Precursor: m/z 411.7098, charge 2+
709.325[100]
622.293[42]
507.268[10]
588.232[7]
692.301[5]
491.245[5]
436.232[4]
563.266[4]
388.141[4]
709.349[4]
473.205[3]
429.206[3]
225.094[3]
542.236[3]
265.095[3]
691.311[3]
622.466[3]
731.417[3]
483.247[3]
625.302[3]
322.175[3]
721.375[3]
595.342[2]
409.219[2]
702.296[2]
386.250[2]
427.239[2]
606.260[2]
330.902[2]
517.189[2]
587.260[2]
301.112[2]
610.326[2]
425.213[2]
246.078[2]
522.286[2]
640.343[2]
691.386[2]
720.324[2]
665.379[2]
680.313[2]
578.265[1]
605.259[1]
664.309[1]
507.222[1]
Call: ISDANFR
Assignment confidence: 98%
Chemical formula: C35H55N11O12
Monoisotopic mass: 821.4032 Da
Mass error: +2.3 ppm
Bonds covered: 4 of 6
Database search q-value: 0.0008
Protein: MORN repeat protein (Fjoh_0610, A5FMC4)
Location: 30-36
Protein's organism: Flavobacterium johnsoniae
Order taken from the database: N5-R7
Fragment annotation: int. DAN (301.112), y(3)+ (436.232), y(4)+ (507.268), y(5)-NH3+ (605.259), y(5)+ (622.293), y(6)-H2O+ (691.311), y(6)-NH3+ (692.301), y(6)+ (709.325)

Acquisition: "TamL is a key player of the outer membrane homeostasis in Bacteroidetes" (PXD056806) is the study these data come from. The sample was obtained from Flavobacterium johnsoniae. Sample conditions: medium: CYE medium. Proteolysis was carried out with trypsin. The mass spectrometer was timsTOF Pro.